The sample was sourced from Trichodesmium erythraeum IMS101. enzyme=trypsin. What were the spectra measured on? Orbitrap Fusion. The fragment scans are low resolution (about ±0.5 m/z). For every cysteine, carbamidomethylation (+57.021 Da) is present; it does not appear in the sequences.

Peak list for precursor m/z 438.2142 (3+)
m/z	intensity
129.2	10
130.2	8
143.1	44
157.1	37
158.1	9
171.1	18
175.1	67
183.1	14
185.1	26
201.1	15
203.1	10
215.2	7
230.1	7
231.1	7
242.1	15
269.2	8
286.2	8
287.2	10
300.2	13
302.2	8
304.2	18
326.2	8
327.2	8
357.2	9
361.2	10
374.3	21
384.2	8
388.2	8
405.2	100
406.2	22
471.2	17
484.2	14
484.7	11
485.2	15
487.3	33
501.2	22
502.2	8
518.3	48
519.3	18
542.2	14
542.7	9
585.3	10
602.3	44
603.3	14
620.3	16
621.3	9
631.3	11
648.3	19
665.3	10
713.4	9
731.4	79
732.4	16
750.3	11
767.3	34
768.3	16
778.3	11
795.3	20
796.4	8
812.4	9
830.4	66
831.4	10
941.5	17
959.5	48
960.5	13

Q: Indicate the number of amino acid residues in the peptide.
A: Peptide length = 10 residues.

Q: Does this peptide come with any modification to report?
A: Nope.

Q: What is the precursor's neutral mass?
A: 1311.621 Da, from (m/z − 1.00728) × 3.

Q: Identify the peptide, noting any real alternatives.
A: DNDRFFITER
Match confidence: 99%

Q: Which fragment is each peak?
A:
175.1	y1+
304.2	y2+
405.2	y3+
203.1	y3++
518.3	y4+
665.3	y5+
812.4	y6+
485.2	y7++
542.2	y8++
230.1	b2+
501.2	b4+
648.3	b5+
795.3	b6+
157.1	y1-H2O+
286.2	y2-H2O+
287.2	y2-NH3+
388.2	y3-NH3+
484.2	b4-NH3+
406.2	y3+ iso1
502.2	b4+ iso1
519.3	y4+ iso1
796.4	b6+ iso1